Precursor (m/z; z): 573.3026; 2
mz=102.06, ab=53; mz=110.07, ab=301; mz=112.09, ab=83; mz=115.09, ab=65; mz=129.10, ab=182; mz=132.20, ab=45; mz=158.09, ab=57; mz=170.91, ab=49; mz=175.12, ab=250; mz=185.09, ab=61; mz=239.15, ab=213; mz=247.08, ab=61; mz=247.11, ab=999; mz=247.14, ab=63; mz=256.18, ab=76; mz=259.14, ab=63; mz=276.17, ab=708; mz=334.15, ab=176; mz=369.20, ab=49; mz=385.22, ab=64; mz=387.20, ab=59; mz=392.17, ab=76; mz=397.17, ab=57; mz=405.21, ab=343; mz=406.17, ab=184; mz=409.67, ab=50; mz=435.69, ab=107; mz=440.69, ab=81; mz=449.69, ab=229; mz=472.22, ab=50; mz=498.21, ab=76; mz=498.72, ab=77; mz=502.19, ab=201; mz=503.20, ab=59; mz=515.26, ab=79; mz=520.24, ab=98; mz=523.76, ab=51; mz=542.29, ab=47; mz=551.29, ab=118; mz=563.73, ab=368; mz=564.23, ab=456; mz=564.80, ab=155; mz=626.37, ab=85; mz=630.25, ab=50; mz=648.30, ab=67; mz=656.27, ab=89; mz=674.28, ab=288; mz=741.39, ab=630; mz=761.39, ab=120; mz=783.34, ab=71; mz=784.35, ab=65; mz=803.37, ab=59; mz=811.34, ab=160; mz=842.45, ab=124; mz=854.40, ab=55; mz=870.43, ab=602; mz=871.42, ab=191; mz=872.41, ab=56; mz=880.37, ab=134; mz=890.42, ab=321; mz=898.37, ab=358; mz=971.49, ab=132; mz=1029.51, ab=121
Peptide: VRELQDETR - almost certain
Modified residues: none | Precursor mass error: +6.1 ppm | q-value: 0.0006 | From protein: Cyclic dehypoxanthine futalosine synthase (mqnC, A0A1M6J5X2) | Precursor neutral mass: 1144.591 Da | Residues the ladder does not order: none
Identified fragments: imm(E) at 102.06 | imm(R-NH3) at 112.09 | y1-NH3 at 158.09 | y1 at 175.12 | b2-NH3 at 239.15 | b2 at 256.18 | y2-NH3 at 259.14 | y2 at 276.17 | b3 at 385.22 | y3-H2O at 387.20 | y3 at 405.21 | y4-NH3 at 503.20 | y8-NH3++ at 515.26 | y4 at 520.24 | y8++ at 523.76 | precursor-NH3++ at 564.80 | b5 at 626.37 | y5 at 648.30 | b6 at 741.39 | y6 at 761.39 | a7 at 842.45 | b7 at 870.43 | y7-H2O at 872.41 | y7 at 890.42 | b8 at 971.49 | y8-NH3 at 1029.51

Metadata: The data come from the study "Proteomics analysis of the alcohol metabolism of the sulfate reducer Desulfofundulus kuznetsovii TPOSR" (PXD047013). Derived from Desulfofundulus sp. TPOSR. Experimental condition: strain: TPOSR (DSM 110707); genome: GCF_011393055.1; material: cells; treatment: methanol (20 mM) as electron donor; time: mid-exponential phase. Peptides were produced with trypsin as the protease. Instrument: Orbitrap Exploris 480; fragmentation: HCD.